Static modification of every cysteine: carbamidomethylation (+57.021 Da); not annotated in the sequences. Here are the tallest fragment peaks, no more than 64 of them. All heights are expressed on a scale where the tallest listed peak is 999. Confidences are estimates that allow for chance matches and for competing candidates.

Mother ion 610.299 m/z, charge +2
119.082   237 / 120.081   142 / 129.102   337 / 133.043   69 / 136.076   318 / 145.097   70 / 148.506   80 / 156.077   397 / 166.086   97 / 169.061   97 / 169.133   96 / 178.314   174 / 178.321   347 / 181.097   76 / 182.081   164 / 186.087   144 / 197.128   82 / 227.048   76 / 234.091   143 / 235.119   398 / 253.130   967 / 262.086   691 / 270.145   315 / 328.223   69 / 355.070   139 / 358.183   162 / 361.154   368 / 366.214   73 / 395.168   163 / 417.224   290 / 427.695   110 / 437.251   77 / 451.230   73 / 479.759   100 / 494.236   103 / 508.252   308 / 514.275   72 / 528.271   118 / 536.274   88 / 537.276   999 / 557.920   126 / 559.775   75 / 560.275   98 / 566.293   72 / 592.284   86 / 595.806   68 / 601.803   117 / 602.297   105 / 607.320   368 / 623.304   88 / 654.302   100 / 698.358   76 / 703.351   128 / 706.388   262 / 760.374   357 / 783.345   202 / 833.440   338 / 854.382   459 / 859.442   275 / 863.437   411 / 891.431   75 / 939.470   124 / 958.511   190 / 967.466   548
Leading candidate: TCVVGHEALPH, very high
Mods: only the fixed ones
Formula: C52H82N16O16S
Calculated mass: 1218.5815 Da
Intensity explained: 46%
Bond coverage: 10 of 10
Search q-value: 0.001
Precursor neutral mass: 1218.583 Da
Termini: one end was not made by the enzyme
Residues the ladder does not order: none
Peak annotations:
119.082   237 [?] / 120.081   142 [?] / 129.102   337 [?] / 133.043   69 [Imm-C(cam)] / 136.076   318 [?] / 145.097   70 [?] / 148.506   80 [?] / 156.077   397 [y1] / 166.086   97 [?] / 169.061   97 [?] / 169.133   96 [?] / 178.314   174 [?] / 178.321   347 [?] / 181.097   76 [?] / 182.081   164 [?] / 186.087   144 [?] / 197.128   82 [?] / 227.048   76 [?] / 234.091   143 [a2] / 235.119   398 [y2-H2O] / 253.130   967 [y2] / 262.086   691 [b2] / 270.145   315 [?] / 328.223   69 [?] / 355.070   139 [?] / 358.183   162 [?] / 361.154   368 [b3] / 366.214   73 [y3] / 395.168   163 [internal GHEA] / 417.224   290 [?] / 427.695   110 [b8++] / 437.251   77 [y4] / 451.230   73 [internal HEAL] / 479.759   100 [y9++] / 494.236   103 [?] / 508.252   308 [?] / 514.275   72 [?] / 528.271   118 [?] / 536.274   88 [?] / 537.276   999 [?] / 557.920   126 [?] / 559.775   75 [y10++] / 560.275   98 [y10++ iso1] / 566.293   72 [y5] / 592.284   86 [?] / 595.806   68 [?] / 601.803   117 [?] / 602.297   105 [?] / 607.320   368 [?] / 623.304   88 [?] / 654.302   100 [b6] / 698.358   76 [?] / 703.351   128 [y6] / 706.388   262 [?] / 760.374   357 [y7] / 783.345   202 [b7] / 833.440   338 [?] / 854.382   459 [b8] / 859.442   275 [y8] / 863.437   411 [?] / 891.431   75 [?] / 939.470   124 [a9] / 958.511   190 [y9] / 967.466   548 [b9]

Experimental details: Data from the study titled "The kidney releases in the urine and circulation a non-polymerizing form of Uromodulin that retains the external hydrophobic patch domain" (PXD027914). Species sampled: Homo sapiens. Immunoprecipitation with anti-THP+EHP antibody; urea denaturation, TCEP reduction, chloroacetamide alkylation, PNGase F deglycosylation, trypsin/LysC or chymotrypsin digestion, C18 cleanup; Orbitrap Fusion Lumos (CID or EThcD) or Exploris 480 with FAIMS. The sample: method: Orbitrap Fusion Lumos, chymotrypsin digest, EThcD. Digestion protease: chymotrypsin. Note that fragmentation was by HCD.